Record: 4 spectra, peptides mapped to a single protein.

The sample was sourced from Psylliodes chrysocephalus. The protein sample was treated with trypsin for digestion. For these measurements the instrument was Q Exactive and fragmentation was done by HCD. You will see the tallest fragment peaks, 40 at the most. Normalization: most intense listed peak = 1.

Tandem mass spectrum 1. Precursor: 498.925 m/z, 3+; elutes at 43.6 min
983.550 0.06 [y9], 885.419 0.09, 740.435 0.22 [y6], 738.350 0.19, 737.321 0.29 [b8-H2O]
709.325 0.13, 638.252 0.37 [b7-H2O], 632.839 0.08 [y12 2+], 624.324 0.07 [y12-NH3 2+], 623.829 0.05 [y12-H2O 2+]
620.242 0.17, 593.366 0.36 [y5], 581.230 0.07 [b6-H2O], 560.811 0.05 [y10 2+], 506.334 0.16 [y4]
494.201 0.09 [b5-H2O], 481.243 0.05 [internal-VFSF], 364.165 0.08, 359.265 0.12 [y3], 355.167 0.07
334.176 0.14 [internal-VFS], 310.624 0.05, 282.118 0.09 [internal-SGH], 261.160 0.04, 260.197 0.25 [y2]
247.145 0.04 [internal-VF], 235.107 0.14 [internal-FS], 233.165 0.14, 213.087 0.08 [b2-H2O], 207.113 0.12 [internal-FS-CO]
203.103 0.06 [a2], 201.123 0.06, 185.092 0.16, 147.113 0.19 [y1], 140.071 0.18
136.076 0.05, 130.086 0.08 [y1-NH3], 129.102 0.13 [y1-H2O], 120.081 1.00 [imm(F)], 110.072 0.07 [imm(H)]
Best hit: ETSGHSGVFSFVLK (0.99)

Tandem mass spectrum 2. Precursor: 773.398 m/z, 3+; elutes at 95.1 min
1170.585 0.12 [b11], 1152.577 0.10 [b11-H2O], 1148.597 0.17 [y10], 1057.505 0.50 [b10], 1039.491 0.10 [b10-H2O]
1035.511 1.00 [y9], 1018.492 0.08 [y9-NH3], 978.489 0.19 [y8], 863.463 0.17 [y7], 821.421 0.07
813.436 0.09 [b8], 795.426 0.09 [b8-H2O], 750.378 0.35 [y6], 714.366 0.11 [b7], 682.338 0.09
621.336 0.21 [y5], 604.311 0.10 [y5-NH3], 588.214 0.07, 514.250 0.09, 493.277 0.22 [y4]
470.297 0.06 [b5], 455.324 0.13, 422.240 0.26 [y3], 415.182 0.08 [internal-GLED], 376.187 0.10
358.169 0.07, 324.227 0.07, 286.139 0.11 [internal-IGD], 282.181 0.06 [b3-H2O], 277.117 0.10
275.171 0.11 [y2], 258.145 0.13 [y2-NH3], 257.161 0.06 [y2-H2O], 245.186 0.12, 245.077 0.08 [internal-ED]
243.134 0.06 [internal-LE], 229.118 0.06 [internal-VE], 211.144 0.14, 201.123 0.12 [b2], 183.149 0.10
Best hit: LSVGLEDVEDLIGDLEQAFQK (0.99)

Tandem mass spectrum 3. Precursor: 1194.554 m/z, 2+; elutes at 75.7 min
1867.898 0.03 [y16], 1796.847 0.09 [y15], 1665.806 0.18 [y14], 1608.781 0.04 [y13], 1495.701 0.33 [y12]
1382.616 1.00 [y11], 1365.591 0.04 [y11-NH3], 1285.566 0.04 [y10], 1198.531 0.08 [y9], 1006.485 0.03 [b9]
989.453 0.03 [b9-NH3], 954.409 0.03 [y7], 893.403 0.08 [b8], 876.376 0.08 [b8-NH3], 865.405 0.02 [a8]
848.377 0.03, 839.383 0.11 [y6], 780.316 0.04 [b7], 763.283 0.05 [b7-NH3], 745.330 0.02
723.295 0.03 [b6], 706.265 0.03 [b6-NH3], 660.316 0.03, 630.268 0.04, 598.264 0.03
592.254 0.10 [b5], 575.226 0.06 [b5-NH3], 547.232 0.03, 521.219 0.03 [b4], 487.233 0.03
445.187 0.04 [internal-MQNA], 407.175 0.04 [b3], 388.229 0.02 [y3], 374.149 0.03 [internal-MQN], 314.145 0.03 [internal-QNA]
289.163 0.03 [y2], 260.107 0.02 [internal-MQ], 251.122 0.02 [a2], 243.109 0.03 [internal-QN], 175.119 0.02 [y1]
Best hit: FMQNAMGIIPSPFDC(+57.02)YQVNR (0.99)

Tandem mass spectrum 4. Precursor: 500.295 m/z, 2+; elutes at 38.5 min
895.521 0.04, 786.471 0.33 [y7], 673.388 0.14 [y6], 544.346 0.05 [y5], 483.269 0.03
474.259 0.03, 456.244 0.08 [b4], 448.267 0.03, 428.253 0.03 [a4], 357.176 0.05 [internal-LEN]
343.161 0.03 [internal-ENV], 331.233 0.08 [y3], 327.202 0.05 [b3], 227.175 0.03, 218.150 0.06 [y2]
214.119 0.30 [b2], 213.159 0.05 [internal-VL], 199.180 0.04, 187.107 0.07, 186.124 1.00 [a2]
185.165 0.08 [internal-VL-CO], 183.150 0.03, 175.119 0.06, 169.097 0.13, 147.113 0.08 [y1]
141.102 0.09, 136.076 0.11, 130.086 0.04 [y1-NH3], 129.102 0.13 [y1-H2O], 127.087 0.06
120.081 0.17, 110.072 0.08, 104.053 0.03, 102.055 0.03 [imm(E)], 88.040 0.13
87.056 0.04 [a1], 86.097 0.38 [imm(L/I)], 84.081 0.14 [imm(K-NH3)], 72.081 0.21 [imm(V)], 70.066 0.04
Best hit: NVLENVLAK (0.99)

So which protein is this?
cystathionine gamma-lyase (PSYICH_LOCUS1397, A0A9P0CIG1).

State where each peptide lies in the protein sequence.
NVLENVLAK (73-81), FMQNAMGIIPSPFDCYQVNR (241-260), ETSGHSGVFSFVLK (309-322), LSVGLEDVEDLIGDLEQAFQK (379-399).

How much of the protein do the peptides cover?
64 of 401 residues; coverage 16%.